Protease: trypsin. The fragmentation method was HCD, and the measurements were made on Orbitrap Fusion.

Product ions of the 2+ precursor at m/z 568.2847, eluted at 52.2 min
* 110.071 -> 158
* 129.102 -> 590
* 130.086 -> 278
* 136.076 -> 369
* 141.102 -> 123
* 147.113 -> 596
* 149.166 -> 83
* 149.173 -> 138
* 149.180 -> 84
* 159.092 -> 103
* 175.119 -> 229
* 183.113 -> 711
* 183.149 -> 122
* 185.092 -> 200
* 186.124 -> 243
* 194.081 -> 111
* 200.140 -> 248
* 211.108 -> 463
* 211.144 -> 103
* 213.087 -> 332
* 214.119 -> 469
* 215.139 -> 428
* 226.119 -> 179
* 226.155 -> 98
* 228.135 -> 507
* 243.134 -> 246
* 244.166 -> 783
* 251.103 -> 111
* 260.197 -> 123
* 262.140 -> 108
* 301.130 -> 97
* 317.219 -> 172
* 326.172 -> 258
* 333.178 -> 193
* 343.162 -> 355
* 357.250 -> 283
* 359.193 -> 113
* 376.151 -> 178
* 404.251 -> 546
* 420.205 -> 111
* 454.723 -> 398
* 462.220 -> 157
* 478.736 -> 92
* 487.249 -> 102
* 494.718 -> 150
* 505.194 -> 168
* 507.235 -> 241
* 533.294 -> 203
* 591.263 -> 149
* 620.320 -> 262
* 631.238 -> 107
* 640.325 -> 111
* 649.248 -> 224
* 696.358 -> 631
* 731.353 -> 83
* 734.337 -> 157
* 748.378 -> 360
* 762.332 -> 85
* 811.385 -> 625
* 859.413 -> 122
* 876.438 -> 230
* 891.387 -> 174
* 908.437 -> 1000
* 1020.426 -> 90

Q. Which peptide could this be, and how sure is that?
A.
#1 LNPDYESGIK	near certain

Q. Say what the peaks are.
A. y1 (147.113), y2 (260.197), y3 (317.219), y4 (404.251), y5 (533.294), y6 (696.358), y7 (811.385), y8 (908.437), y8(2+) (454.723), b2 (228.135), y1-18 (129.102), y1-17 (130.086), b2-17 (211.108), a2 (200.140), internal PDY (376.151), internal PDYE (505.194), internal PDYESG (649.248), imm(Y) (136.076)
Another precursor seems to contribute: IENWEEADK (2+, m/z 567.26): b2 (243.134), y2 (262.140), y3 (333.178), y4 (462.220), y5 (591.263), y7 (891.387), y8 (1020.426)